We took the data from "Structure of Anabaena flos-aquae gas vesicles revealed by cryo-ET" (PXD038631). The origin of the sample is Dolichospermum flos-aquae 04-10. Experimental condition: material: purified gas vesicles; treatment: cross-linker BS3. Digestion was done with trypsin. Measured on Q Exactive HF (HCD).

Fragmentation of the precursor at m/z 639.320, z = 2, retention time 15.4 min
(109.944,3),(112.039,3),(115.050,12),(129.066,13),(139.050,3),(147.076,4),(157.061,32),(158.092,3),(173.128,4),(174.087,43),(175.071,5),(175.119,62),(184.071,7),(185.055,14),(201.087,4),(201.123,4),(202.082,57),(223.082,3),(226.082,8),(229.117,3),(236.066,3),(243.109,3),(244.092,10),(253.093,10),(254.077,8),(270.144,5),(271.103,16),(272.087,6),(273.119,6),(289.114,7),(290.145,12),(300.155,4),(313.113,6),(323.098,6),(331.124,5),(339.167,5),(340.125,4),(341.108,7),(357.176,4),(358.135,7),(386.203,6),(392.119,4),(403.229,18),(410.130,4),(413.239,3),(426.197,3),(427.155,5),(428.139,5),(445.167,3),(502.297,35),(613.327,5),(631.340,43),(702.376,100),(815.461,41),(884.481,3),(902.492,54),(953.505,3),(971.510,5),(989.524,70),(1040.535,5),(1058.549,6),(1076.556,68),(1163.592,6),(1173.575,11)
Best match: NSSSSLAEVIDR
Estimated confidence: secure
Lower-ranked matches: none
Modified residues: none; Calculated mass: 1276.6259 Da; Cleavages seen: 11 of 11; Taxon: Dolichospermum flos-aquae; Precursor neutral mass: 1276.625 Da; Order taken from the database: none
Ions assigned: 147.076 [internal SS-CO] | 157.061 [internal SS-H2O] | 158.092 [y1-NH3] | 173.128 [internal SL-CO] | 174.087 [a2] | 175.071 [internal SS] | 175.119 [y1] | 184.071 [b2-H2O] | 185.055 [b2-NH3] | 201.087 [internal AE] | 201.123 [internal SL] | 202.082 [b2] | 229.117 [internal EV] | 271.103 [b3-H2O] | 272.087 [b3-NH3] | 273.119 [y2-NH3] | 289.114 [b3] | 290.145 [y2] | 300.155 [internal AEV] | 358.135 [b4-H2O] | 386.203 [y3-NH3] | 403.229 [y3] | 413.239 [internal LAEV] | 445.167 [b5-H2O] | 502.297 [y4] | 613.327 [y5-H2O] | 631.340 [y5] | 702.376 [y6] | 815.461 [y7] | 884.481 [y8-H2O] | 902.492 [y8] | 971.510 [y9-H2O] | 989.524 [y9] | 1058.549 [y10-H2O] | 1076.556 [y10] | 1163.592 [y11]